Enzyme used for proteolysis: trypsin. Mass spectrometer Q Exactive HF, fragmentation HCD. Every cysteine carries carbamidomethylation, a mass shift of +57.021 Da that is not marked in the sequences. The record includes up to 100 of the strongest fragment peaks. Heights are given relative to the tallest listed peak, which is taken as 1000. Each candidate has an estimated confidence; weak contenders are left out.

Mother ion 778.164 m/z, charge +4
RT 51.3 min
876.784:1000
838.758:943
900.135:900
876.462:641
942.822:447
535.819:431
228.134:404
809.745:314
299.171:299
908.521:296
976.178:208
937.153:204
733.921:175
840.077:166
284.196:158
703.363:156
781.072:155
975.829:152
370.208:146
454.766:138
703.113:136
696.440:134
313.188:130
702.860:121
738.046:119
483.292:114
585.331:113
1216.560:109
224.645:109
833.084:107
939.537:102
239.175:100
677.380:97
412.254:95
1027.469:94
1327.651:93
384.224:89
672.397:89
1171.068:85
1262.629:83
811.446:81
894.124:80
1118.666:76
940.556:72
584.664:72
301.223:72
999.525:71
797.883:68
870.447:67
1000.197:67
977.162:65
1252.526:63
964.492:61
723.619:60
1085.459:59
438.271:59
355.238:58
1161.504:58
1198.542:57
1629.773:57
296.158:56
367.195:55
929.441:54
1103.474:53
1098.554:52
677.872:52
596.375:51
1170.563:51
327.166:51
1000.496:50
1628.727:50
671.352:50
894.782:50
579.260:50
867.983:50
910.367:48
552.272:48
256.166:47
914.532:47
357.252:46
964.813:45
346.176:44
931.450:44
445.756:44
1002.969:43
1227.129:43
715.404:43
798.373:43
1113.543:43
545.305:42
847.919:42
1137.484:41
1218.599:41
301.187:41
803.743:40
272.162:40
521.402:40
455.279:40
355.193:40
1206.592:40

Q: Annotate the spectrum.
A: 672.397 is y6 | 914.532 is y8 +LE | 535.819 is y9++ +R | 677.380 is y12++ +PAD | 733.921 is y13++ +I | 584.664 is y15+++ +RE | 738.046 is y20+++ | 809.745 is y22+++ +SQ | 838.758 is y23+++ +S | 876.462 is y24+++ +L | 900.135 is y25+++ +A | 942.822 is y26+++ +Q | 975.829 is y27+++ +V | 999.525 is y28+++ +A | 284.196 is b3 +LAV | 412.254 is b4 +Q | 483.292 is b5 +A | 596.375 is b6 +L | 1098.554 is b21++ | 867.983 is y15-NH3++ | 228.134 is int. VQ | 272.162 is int. ALS | 299.171 is int. AVQ | 313.188 is int. QAL | 370.208 is int. AVQA

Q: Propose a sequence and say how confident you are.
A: {"LAVQALSSQSNGSDREIPADRLEVAVLDR": 0.99}
Probable co-eluting peptide: LSYEGEHWTLPLPDGPGKPIK, 3+, precursor 778.75. Ions: 357.252 is y3 | 696.440 is y7 | 908.521 is y9 | 1103.474 is b9 | 1216.560 is b10